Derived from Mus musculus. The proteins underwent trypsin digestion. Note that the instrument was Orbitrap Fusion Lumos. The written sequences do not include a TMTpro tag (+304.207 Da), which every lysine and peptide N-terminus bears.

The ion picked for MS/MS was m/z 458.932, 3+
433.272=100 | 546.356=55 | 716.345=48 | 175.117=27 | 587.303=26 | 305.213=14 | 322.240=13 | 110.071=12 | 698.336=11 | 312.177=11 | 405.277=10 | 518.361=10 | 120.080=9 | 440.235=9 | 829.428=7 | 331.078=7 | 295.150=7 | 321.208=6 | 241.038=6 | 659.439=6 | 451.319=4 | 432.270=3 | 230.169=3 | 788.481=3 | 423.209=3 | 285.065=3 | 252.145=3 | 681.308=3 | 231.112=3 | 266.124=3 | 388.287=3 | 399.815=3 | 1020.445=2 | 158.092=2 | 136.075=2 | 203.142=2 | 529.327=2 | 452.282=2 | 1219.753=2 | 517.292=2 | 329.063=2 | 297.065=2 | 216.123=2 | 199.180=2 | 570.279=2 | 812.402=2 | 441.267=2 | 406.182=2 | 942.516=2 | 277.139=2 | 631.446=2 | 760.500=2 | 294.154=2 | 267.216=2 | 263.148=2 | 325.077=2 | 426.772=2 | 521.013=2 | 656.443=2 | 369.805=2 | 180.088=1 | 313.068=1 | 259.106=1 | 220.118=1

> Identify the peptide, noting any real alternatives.
QLIEFQHR
Probability correct: 99%

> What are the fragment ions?
433.272  b1
546.356  b2
716.345  y5
175.117  y1
587.303  y4
305.213  intact tag
110.071  imm H
698.336  y5-H2O
312.177  y2
405.277  a1
518.361  a2
120.080  imm F
440.235  y3
829.428  y6
295.150  y2-NH3
659.439  b3
788.481  b4
423.209  y3-NH3
266.124  internal QH
158.092  y1-NH3
529.327  b2-NH3
570.279  y4-NH3
812.402  y6-NH3
942.516  y7
631.446  a3
294.154  y4++

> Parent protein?
Protein Hook homolog 1 (Hook1, Q8BIL5), residues 281 to 288.

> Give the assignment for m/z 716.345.
Identity of m/z 716.345: y5 - the last 5 residues (EFQHR), charge 1+.

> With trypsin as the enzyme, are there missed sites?
The peptide contains none.

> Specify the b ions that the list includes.
b1, b2, b3 and b4.